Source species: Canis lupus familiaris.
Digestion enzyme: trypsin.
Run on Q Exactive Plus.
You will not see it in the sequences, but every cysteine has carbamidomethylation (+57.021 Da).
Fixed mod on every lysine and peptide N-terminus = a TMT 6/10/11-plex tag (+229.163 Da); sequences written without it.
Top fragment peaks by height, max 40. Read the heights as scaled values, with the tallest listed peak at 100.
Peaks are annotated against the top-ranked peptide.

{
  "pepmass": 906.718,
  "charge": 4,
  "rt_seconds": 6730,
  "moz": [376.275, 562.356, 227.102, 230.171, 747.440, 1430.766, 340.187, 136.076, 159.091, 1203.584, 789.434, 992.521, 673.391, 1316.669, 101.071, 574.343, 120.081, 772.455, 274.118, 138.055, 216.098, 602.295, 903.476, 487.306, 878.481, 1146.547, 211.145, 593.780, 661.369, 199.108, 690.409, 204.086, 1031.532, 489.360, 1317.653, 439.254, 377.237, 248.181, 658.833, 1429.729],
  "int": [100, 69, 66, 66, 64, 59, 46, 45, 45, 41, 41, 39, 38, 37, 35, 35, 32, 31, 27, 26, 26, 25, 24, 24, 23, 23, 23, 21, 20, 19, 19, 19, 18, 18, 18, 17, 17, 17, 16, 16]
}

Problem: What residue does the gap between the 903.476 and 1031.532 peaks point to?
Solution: For a gap of 128.056, the match is glutamine (Q), with residue mass 128.059.

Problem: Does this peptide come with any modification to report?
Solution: No, none.

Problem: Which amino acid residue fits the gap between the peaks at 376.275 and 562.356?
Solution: The match is tryptophan (W): gap 186.081, residue mass 186.079.

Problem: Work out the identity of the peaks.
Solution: y1 (376.275), y2 (562.356), y3 (690.409), y4 (747.440), y5 (878.481), y6 (992.521), y10 (1430.766), b3 (487.306), b4 (574.343), b5 (661.369), b6 (789.434), b7 (903.476), b8 (1031.532), b9 (1146.547), b10 (1203.584), b11 (1316.669), b12 (1429.729), y3-NH3 (673.391), int(PE-CO) (199.108), int(IP) (211.145), int(SQ) (216.098), int(PE) (227.102), int(SW) (274.118), int(IPE) (340.187), int(PELV) (439.254), imm(Q) (101.071), imm(Y) (136.076), imm(W) (159.091), intact tag (230.171)

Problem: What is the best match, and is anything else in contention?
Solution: GSLSSQNQDGILSQSWYIPELVNMGQWK
Match confidence: 0.99

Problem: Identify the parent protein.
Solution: Complement C3 (C3, A0A8C0NYP3), residues 227 to 254.

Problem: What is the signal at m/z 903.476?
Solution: m/z 903.476 corresponds to b7, i.e. the first 7 residues (GSLSSQN), charge 1+.

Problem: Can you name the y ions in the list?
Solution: y1, y2, y3, y4, y5, y6 and y10.

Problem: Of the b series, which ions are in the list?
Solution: b3, b4, b5, b6, b7, b8, b9, b10, b11 and b12.